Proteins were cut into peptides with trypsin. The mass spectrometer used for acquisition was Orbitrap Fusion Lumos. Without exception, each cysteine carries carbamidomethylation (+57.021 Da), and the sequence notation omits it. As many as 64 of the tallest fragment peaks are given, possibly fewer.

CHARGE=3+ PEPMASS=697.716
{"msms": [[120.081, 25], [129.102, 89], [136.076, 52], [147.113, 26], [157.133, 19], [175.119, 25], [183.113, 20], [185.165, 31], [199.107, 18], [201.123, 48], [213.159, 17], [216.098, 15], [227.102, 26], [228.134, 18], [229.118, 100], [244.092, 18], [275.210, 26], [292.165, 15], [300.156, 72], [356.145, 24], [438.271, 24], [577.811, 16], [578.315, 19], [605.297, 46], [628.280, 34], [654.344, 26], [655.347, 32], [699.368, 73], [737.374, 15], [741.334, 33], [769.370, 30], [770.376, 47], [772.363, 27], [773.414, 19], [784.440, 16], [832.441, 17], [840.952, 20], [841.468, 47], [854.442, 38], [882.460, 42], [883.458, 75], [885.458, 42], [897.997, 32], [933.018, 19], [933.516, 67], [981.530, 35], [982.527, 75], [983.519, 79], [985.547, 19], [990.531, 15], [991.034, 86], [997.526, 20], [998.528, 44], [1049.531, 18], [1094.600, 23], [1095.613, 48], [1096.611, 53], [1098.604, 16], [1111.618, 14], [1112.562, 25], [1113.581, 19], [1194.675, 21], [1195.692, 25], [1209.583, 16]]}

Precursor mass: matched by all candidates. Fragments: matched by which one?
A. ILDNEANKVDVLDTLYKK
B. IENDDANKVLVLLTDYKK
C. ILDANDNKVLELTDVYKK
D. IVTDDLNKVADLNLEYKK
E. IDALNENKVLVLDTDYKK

E
The matched b and y ions number 7 for A, 5 for B, 5 for C, 4 for D and 12 for E.

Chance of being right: 0.99
Peak annotations: b_2 (229.118), y_1-H2O (129.102), b_3 (300.156), imm(Y) (136.076), a_2 (201.123), b_7 (770.376), y_7 (882.460), y_8 (981.530), y_6 (769.370), y_5 (654.344), y_1 (147.113), y_2 (275.210), y_3 (438.271), y_9 (1094.600), b_9 (997.526)